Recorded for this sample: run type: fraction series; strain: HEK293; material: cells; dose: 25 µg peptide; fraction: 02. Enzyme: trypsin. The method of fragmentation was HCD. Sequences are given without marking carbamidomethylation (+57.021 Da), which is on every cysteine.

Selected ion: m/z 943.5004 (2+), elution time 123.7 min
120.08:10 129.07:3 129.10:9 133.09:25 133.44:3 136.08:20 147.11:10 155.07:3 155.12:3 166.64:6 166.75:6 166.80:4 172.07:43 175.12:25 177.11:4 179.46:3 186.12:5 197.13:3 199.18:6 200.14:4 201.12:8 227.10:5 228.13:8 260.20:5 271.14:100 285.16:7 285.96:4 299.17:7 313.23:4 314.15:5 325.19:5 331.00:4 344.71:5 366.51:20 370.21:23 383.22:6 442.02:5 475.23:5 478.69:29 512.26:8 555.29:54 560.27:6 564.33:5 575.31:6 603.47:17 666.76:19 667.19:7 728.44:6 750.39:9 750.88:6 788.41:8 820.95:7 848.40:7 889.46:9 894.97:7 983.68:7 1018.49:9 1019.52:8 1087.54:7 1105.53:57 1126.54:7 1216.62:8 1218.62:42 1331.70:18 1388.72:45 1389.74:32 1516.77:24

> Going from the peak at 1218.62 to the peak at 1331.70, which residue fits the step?
The gap equals 113.08 and corresponds to leucine or isoleucine (L/I), which has a residue mass of 113.08.

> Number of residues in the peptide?
Residues: 16.

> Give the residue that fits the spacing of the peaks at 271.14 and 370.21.
The step is 99.07; valine (V) has residue mass 99.07 and matches it.

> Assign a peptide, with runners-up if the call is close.
#1 (carb)-QVVQGLLSETYLEAHR | 0.99

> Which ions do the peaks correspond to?
y1 (175.12), y3 (383.22), y4 (512.26), y6 (788.41), y7 (889.46), y8 (1018.49), y9 (1105.53), y10 (1218.62), y11 (1331.70), y12 (1388.72), y13 (1516.77), b1 (172.07), b2 (271.14), b3 (370.21), b5 (555.29), y13-NH3++ (750.39), int. VQ-CO (200.14), int. LS (201.12), int. VQ (228.13), int. VQG (285.16), int. QGL (299.17), immonium Y (136.08)

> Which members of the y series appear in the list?
y1, y3, y4, y6, y7, y8, y9, y10, y11, y12 and y13.

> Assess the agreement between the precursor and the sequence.
Theoretical m/z = 943.4920, thus error = +8.9 ppm.

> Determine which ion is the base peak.
m/z 271.14 is assigned as b2, that is, the first 2 residues (QV), charge 1+.